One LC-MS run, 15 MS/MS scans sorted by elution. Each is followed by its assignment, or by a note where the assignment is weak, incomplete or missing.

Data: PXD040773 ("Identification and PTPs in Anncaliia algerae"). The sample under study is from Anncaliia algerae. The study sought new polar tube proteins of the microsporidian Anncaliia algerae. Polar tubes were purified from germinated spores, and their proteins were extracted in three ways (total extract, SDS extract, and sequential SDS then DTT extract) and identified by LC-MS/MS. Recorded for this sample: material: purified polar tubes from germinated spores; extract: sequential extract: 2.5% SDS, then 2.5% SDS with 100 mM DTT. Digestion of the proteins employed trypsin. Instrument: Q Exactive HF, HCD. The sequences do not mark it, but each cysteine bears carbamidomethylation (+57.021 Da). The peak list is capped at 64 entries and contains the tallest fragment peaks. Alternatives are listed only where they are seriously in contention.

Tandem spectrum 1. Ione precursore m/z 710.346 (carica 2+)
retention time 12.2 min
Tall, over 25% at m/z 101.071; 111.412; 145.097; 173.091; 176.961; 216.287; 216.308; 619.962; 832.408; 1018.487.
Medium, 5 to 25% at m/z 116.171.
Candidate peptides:
- TAQTWGASQGGEVK | 60%
Fragment matches:
832.408  y9
1018.487  y10 +W
173.091  b2 +TA
145.097  a2
101.071  imm(Q)

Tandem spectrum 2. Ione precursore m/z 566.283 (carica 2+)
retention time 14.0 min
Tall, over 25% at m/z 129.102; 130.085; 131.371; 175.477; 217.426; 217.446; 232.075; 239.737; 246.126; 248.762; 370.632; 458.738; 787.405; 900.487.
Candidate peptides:
- ACINAENIAR | 60%
Fragment matches:
787.405  y7
900.487  y8 +I
232.075  b2 +AC

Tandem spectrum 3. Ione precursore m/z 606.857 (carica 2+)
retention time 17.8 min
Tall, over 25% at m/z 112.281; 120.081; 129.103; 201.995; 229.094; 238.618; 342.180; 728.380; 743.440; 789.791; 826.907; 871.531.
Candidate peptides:
- NNIKDNILLR | 90%
Fragment matches:
743.440  y6
871.531  y7 +K
229.094  b2 +NN
342.180  b3 +I

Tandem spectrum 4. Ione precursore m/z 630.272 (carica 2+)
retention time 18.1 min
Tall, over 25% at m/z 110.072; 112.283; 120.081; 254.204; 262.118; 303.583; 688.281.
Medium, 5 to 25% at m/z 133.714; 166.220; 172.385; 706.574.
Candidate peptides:
- FNFNAEETCK | 60%
Fragment matches:
262.118  b2 +FN
120.081  imm(F)

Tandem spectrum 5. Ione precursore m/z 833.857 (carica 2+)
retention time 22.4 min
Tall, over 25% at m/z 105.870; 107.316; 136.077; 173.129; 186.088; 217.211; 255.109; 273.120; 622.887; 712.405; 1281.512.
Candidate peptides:
- ANSIYSDNYEMTMK | 60%
Fragment matches:
1281.512  y10
186.088  b2 +AN
273.120  b3 +S
255.109  b3-H2O
136.077  imm(Y)

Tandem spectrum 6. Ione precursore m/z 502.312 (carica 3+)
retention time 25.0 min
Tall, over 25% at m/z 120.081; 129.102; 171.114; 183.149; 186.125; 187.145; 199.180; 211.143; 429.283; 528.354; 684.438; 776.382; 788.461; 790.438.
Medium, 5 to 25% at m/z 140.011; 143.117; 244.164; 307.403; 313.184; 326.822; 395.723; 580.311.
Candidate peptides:
- IGNPINLVGVVGKPK | 90%
Fragment matches:
244.164  y2 +PK
429.283  y4 +GK
528.354  y5 +V
684.438  y7 +GV
171.114  b2 +IG
129.102  y1-H2O
143.117  a2

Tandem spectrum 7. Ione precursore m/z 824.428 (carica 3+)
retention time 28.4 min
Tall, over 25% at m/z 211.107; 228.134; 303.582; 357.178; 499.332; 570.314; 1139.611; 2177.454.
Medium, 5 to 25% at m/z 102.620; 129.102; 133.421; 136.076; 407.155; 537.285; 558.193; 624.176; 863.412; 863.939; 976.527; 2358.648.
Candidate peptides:
- LNEYILSQEELPNNDSLPVKR | 90%
Fragment matches:
499.332  y4
1139.611  y10
570.314  y10 2+
976.527  y17 2+
228.134  b2 +LN
357.178  b3 +E
211.107  b2-NH3
407.155  internal NEY
136.076  imm(Y)

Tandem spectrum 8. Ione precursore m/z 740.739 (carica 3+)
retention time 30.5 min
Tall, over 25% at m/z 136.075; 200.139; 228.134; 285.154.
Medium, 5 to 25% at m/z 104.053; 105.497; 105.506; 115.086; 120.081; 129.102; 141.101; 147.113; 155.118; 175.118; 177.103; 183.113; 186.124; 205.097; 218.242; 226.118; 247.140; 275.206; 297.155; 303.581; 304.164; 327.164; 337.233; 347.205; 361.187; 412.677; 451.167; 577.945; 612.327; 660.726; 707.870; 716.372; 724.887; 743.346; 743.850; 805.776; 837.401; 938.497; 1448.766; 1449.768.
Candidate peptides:
- NIGLGFVAPQTAINGTYIDKK | 90%
Fragment matches:
147.113  y1 +K
275.206  y2 +K
938.497  y8
612.327  y11 2+ +TAI
1448.766  y13 +PQ
724.887  y13 2+
228.134  b2 +NI
285.154  b3 +G
129.102  y1-H2O
716.372  y13-NH3 2+
200.139  a2
177.103  internal GF-CO
205.097  internal GF
226.118  internal PQ
297.155  internal APQ
304.164  internal GFV
327.164  internal PQT
120.081  imm(F)
136.075  imm(Y)
1449.768  y13 isotope

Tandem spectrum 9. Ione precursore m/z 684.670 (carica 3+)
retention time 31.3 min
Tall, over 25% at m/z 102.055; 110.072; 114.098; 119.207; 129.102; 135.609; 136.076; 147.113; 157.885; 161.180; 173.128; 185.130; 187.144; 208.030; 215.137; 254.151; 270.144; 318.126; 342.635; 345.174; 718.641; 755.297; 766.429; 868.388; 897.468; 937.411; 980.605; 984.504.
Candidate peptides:
- HSSNEEALSISMYETIIK | 90%
Fragment matches:
147.113  y1 +K
187.144  y3 2+ +II
766.429  y6 +YET
897.468  y7 +M
984.504  y8 +S
342.635  b6 2+
755.297  b7 +A
868.388  b8 +L
129.102  y1-H2O
937.411  b9-H2O
185.130  internal AL
215.137  internal TI
102.055  imm(E)
110.072  imm(H)
136.076  imm(Y)

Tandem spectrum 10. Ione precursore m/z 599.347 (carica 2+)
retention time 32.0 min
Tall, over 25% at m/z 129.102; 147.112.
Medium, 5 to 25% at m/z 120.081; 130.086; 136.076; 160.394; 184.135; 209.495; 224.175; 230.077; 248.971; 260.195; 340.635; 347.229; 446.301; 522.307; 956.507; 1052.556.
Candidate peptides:
- KLTDFFVSLK | 99%
Fragment matches:
147.112  y1 +K
260.195  y2 +L
347.229  y3 +S
446.301  y4 +V
956.507  y8
129.102  y1-H2O
130.086  y1-NH3
1052.556  y9-NH3
224.175  b2-H2O
120.081  imm(F)

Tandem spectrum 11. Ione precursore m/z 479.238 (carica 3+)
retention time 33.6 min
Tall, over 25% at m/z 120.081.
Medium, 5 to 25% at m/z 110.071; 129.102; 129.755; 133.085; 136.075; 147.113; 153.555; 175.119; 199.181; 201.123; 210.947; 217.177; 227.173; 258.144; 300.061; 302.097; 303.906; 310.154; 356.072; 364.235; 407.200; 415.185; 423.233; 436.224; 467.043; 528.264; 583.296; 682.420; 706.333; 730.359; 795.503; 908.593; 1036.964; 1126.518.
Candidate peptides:
- KEDSVFFFNFR | 99%
Fragment matches:
175.119  y1 +R
436.224  y3 +NF
583.296  y4 +F
730.359  y5 +F
258.144  b2 +KE
706.333  b6
120.081  imm(F)

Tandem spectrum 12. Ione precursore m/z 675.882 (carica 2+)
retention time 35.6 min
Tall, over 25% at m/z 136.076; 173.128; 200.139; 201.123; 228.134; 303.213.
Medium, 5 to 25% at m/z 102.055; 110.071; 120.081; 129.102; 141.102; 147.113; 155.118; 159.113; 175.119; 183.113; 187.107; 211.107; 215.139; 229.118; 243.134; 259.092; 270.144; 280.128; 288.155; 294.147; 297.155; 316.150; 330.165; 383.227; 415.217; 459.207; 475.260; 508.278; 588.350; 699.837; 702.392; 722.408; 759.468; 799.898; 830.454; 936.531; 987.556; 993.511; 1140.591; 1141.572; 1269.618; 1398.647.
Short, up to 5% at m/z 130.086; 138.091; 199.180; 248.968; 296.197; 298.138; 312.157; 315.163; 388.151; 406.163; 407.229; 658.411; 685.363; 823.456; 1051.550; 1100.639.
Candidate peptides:
- VSLDLTTLTIM(+15.99)K | 90%
Fragment matches:
147.113  y1 +K
294.147  y2 +M(+15.99)
407.229  y3 +I
508.278  y4 +T
722.408  y6 +TL
823.456  y7 +T
936.531  y8 +L
187.107  b2 +VS
415.217  b4 +LD
129.102  y1-H2O
130.086  y1-NH3
658.411  y6-CH4SO
159.113  a2

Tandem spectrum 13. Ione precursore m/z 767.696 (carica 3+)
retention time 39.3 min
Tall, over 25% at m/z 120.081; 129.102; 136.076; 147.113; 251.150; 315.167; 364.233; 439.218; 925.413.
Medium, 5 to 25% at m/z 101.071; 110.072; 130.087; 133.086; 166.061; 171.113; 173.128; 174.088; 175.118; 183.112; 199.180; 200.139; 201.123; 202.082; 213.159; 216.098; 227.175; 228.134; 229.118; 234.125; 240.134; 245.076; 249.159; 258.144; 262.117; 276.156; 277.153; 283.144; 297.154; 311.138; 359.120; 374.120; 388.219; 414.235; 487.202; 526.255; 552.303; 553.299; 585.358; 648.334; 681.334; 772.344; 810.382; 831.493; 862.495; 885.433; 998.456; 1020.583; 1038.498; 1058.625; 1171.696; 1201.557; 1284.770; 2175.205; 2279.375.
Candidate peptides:
- NSLVDENLSQYIDEEIYEK | 99%
Fragment matches:
147.113  y1 +K
276.156  y2 +E
439.218  y3 +Y
552.303  y4 +I
810.382  y6 +EE
925.413  y7 +D
1038.498  y8 +I
1201.557  y9 +Y
202.082  b2 +NS
315.167  b3 +L
414.235  b4 +V
772.344  b7 +DEN
885.433  b8 +L
129.102  y1-H2O
130.087  y1-NH3
258.144  y2-H2O
297.154  b3-H2O
174.088  a2
173.128  internal SL-CO
183.112  internal SL-H2O
200.139  internal NL-CO
201.123  internal SL
213.159  internal LV
216.098  internal SQ
228.134  internal NL
229.118  internal ID
245.076  internal DE
249.159  internal YI-CO
277.153  internal YI
359.120  internal DEN
374.120  internal DEE
487.202  internal IDEE
101.071  imm(Q)
136.076  imm(Y)

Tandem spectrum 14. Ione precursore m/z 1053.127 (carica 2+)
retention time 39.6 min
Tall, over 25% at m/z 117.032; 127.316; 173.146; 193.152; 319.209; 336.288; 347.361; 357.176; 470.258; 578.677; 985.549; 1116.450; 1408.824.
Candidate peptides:
- DIQIVKPTILPGVPQIFAR | 60%
Fragment matches:
1408.824  y13
357.176  b3 +DIQ
470.258  b4 +I

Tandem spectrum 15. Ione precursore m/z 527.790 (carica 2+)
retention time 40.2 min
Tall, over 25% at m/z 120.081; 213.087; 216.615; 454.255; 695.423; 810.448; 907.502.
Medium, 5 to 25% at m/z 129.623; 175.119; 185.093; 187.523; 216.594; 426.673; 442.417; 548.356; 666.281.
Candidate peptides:
- FPDFFLIR | 99%
Fragment matches:
175.119  y1 +R
548.356  y4 +FLI
695.423  y5 +F
810.448  y6 +D
907.502  y7 +P
454.255  y7 2+
185.093  internal PD-CO
213.087  internal PD
120.081  imm(F)